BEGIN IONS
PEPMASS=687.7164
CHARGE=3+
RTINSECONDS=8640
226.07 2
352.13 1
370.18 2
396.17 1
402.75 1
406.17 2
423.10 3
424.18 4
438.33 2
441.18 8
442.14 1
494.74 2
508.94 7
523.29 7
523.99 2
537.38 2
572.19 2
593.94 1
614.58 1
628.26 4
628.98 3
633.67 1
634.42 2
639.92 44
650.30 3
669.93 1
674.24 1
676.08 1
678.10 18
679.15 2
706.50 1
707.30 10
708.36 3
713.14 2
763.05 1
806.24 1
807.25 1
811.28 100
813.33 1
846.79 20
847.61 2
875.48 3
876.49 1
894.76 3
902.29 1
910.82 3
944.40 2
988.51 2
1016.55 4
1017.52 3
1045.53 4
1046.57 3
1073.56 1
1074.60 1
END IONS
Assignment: [TMT6plex]-EANLFALGPLVGDNFVR, fairly confident
PTMs: a TMT 6/10/11-plex tag on the N-terminus; Theoretical neutral mass: 2060.1258 Da; Matched intensity: 24%; Cleavages seen: 6 of 16; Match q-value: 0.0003; Source protein: Oxidative stress-induced growth inhibitor 2 (OSGIN2, Q9Y236); Species: Homo sapiens
Fragment annotation:
- b11^2, 678.10
- y6, 707.30
- b8^2, 523.29
- y9^2, 508.94
- y9, 1016.55
- b8, 1045.53
- b10^2, 628.26
- y6 M+1, 708.36
- y9 M+1, 1017.52
- b6, 875.48
- y5, 650.30
- b7, 988.51
- y10^2, 537.38
- y10, 1073.56
- b6 M+1, 876.49

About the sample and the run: The sample is from Homo sapiens. Sample details: fraction: 18. Enzymatic digestion was performed using trypsin. Fragmentation was carried out by CID, with Orbitrap Fusion Lumos as the instrument. Fragment tolerance: 0.5 m/z.